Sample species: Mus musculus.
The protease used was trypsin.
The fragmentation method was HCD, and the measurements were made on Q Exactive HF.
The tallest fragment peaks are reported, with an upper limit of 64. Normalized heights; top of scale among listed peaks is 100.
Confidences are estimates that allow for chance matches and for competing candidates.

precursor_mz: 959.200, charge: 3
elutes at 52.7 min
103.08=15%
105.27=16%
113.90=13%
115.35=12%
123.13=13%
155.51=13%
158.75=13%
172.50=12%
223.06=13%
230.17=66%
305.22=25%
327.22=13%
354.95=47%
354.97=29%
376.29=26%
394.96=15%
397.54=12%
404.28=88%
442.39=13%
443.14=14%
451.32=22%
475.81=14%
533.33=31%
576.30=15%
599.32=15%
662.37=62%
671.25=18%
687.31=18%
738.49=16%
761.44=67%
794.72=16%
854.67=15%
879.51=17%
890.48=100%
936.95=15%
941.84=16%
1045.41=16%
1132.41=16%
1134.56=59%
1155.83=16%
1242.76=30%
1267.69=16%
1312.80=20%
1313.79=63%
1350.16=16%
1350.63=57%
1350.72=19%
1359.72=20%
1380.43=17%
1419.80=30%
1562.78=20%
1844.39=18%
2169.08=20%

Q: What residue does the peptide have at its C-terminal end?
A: K, lysine.

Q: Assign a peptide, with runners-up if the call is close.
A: [TMTpro]-VEEVEEDSEVLATEK[TMTpro]EK[TMTpro]
Assignment confidence: 99%

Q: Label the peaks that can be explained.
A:
- b5, 890.48
- b1, 404.28
- b4, 761.44
- y6, 1313.79
- b3, 662.37
- b7, 1134.56
- b9, 1350.63
- b2, 533.33
- y5, 1242.76
- a1, 376.29
- whole tag, 305.22
- y1, 451.32
- b11, 1562.78

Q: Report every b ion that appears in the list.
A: b1, b2, b3, b4, b5, b7, b9 and b11.